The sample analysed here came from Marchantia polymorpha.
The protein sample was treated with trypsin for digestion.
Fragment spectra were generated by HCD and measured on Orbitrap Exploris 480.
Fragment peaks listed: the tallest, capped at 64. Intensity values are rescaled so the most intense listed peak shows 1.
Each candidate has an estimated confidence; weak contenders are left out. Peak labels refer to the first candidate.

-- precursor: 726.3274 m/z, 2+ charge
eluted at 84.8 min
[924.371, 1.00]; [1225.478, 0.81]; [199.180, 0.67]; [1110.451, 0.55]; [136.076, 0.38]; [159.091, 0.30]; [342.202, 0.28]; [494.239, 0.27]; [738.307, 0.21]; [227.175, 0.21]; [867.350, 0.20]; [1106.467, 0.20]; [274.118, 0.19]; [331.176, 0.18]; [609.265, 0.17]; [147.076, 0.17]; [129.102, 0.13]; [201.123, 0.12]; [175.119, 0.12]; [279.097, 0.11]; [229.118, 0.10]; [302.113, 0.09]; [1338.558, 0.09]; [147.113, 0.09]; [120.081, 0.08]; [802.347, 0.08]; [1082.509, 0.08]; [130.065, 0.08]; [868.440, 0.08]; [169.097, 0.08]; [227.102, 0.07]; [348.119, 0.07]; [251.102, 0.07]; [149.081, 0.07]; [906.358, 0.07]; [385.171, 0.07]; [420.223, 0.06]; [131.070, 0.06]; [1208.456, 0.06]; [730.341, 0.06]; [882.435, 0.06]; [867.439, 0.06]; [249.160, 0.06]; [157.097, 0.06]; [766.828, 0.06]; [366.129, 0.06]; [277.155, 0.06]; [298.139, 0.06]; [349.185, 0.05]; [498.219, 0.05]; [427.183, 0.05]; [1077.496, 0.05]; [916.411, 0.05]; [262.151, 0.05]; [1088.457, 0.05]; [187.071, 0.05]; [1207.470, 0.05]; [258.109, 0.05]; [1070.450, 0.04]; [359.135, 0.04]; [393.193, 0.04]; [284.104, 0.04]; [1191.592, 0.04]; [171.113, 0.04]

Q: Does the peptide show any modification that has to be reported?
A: No modifications to list.

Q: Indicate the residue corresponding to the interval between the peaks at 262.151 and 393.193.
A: The gap equals 131.042 and corresponds to methionine (M), which has a residue mass of 131.040.

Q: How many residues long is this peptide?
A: Peptide length = 12 residues.

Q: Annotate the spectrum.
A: 175.12 -> y(1)+ +R; 262.15 -> y(2)+ +S; 393.19 -> y(3)+ +M; 494.24 -> y(4)+ +T; 609.27 -> y(5)+ +D; 738.31 -> y(6)+ +E; 867.35 -> y(7)+ +E; 924.37 -> y(8)+ +G; 1110.45 -> y(9)+ +W; 1225.48 -> y(10)+ +D; 1338.56 -> y(11)+ +L; 227.18 -> b(2)+ +LL; 342.20 -> b(3)+ +D; 906.36 -> y(8)-H2O+; 1207.47 -> y(10)-H2O+; 1208.46 -> y(10)-NH3+; 199.18 -> a(2)+; 187.07 -> GE internal; 201.12 -> LD-CO internal; 229.12 -> LD internal; 274.12 -> DW-CO internal; 302.11 -> DW internal; 348.12 -> DTM internal; 359.14 -> DWG internal; 159.09 -> imm. W

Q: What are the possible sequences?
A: LLDWGEEDTMSR (near certain)

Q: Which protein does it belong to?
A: non-specific serine/threonine protein kinase (AXG93_3444s1000, A0A176VZE2), residues 319 to 330.